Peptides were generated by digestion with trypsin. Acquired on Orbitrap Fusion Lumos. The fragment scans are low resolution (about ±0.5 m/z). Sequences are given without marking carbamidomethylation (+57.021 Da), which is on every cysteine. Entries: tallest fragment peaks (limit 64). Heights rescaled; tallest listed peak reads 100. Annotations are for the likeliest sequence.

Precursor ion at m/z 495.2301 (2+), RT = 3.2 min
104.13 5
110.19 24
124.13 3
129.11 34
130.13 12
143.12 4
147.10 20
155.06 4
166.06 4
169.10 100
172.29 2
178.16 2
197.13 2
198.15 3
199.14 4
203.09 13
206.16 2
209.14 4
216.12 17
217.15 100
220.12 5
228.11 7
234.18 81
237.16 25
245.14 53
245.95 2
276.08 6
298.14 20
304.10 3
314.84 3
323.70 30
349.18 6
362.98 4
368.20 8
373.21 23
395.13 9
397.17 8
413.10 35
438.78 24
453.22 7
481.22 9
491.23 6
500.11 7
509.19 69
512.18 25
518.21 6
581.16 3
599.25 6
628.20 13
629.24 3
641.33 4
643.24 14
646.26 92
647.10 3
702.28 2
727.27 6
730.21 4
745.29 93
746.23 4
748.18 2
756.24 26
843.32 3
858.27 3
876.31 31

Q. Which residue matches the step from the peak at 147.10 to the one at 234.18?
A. Gap 87.08: serine (S), residue mass 87.03.

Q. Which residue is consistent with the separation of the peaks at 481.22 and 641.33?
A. Here the gap is 160.11, a match for cysteine (C) with carbamidomethylation with its residue mass of 160.03.

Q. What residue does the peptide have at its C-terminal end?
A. Lysine, symbol K.

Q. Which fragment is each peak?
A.
y1	147.10
y2	234.18
y3	349.18
y4	509.19
y5	646.26
y5^2	323.70
y6	745.29
y6^2	373.21
y7	876.31
y7^2	438.78
b2	245.14
b4	481.22
b5	641.33
b6	756.24
b7	843.32
y1-H2O	129.11
y2-H2O	216.12
y4-H2O	491.23
y5-H2O	628.20
y6-H2O	727.27
y7-H2O	858.27
b2-NH3	228.11
a2	217.15
a4	453.22
immonium M	104.13
immonium H	110.19
y5 M+1	647.10
y6 M+1	746.23

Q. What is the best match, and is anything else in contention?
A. LMVHCDSK [confident, 99%]

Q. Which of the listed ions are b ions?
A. b2, b4, b5, b6 and b7.

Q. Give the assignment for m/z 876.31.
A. m/z 876.31 corresponds to y7, i.e. the last 7 residues (MVHCDSK), charge 1+.